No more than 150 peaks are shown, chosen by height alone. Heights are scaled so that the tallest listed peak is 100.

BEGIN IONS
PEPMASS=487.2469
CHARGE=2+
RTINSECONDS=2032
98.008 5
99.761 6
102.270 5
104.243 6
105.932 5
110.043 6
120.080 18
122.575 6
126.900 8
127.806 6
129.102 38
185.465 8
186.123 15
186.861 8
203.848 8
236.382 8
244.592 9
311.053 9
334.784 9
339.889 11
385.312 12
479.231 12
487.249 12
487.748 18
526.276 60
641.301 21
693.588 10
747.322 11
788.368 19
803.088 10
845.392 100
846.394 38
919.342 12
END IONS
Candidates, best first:
- KGFDFGFR, probability 99%
Modified residues: none; Precursor error: -2.6 ppm; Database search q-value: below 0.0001; Residues whose order the peaks leave open: F5-R8
Peaks accounted for:
y4+: 526.276
y5+: 641.301
y6+: 788.368
y7+: 845.392
b2+: 186.123
precursor++: 487.249
immonium F: 120.080
y7+ isotope: 846.394

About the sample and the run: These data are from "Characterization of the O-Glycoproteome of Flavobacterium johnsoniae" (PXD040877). Species of origin: Flavobacterium johnsoniae UW101. Sample conditions: strain: UW101; extract: SDS-PAGE gel bands, trypsin digest. The proteins underwent trypsin digestion. Note that the instrument was Orbitrap Fusion Lumos.